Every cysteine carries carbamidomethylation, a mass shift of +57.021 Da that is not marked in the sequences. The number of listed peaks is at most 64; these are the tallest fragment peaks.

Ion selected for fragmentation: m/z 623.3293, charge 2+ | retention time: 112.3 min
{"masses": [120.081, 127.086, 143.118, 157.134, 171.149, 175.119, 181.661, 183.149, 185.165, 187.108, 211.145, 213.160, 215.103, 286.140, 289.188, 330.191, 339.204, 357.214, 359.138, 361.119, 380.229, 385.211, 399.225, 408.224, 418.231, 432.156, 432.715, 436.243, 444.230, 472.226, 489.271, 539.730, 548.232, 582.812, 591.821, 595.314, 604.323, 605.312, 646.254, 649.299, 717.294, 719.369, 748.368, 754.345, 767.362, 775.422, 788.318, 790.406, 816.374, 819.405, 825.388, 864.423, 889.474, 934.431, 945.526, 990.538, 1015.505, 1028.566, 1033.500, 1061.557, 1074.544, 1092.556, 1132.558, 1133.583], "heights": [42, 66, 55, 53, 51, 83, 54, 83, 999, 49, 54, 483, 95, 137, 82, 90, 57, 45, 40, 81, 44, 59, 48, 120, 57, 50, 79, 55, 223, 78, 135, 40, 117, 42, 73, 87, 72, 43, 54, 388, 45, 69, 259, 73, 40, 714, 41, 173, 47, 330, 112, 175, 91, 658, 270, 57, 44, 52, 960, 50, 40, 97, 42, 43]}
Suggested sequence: LVVDAVCAEAAK (confident)
PTMs: only the fixed ones | Formula: C53H92N14O18S | Monoisotopic mass: 1244.6435 Da | Intensity explained: 53% | Organism: Mycobacterium tuberculosis | Stretches of unproven order: L1-V2, A10-K12
Peaks accounted for: 185.165 = a2, 187.108 = int. VD-CO, 213.160 = b2, 215.103 = int. VD, 286.140 = int. VDA, 289.188 = y3, 361.119 = int. CAE, 385.211 = int. VVDA, 418.231 = y4, 432.156 = int. CAEA, 489.271 = y5, 649.299 = y6, 748.368 = y7, 819.405 = y8, 934.431 = y9, 1033.500 = y10
Probably mixed in: GPM(ox)GLPELTSTK (2+), giving 359.138 = b4, 436.243 = y4, 472.226 = b5, 775.422 = y7, 945.526 = y9, 1092.556 = y10

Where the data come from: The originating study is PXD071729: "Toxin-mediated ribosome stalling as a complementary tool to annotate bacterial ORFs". Organism(s): Mycobacterium tuberculosis H37Rv. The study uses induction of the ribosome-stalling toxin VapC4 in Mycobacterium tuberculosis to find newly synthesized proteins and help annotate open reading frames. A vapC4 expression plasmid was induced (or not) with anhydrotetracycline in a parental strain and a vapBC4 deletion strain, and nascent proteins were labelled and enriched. Digested with trypsin. Instrument: Orbitrap Eclipse.